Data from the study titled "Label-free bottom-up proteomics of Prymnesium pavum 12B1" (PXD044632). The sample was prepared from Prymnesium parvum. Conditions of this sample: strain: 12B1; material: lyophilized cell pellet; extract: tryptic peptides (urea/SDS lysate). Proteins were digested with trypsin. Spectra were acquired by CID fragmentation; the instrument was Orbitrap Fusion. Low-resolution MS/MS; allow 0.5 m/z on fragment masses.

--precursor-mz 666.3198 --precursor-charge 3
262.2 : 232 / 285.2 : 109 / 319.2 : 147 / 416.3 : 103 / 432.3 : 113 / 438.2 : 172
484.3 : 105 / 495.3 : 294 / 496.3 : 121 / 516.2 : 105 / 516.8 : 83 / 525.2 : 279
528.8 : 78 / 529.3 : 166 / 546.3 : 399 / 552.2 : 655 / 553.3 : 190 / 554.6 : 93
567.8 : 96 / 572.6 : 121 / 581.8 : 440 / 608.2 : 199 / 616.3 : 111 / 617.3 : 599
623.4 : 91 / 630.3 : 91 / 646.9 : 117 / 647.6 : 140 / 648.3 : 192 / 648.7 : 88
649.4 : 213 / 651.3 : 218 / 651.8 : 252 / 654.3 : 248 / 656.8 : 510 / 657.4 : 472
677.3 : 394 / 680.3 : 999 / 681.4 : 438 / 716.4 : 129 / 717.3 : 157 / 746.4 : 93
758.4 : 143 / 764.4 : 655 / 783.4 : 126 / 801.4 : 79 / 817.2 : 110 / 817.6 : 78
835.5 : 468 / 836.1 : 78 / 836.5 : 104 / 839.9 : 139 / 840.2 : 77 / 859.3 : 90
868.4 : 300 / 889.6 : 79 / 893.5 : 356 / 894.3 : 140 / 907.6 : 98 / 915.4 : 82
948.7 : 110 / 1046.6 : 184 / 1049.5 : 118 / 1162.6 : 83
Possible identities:
1) YFHTASPSSALASMNLGSR	confident, 99%
Modifications: none | Molecular formula: C86H133N25O28S | Share of listed intensity explained: 39% | Cleavages seen: 8 of 18 | Neutral mass: 1995.938 Da
Assignments:
ion	m/z
y(7)	764.4
b(12)^2+	617.3
y(8)	835.5
b(11)^2+	581.8
y(5)	546.3
y(6)	677.3
b(17)^2+	868.4
b(10)^2+	525.2
b(13)-18^2+	651.8
y(2)	262.2
y(5)-17	529.3
b(14)-18^2+	717.3
y(3)	319.2
b(16)^2+	839.9
b(15)^2+	783.4
b(10)	1049.5
y(4)	432.3
y(7)-18	746.4
b(11)	1162.6
y(8)-18	817.6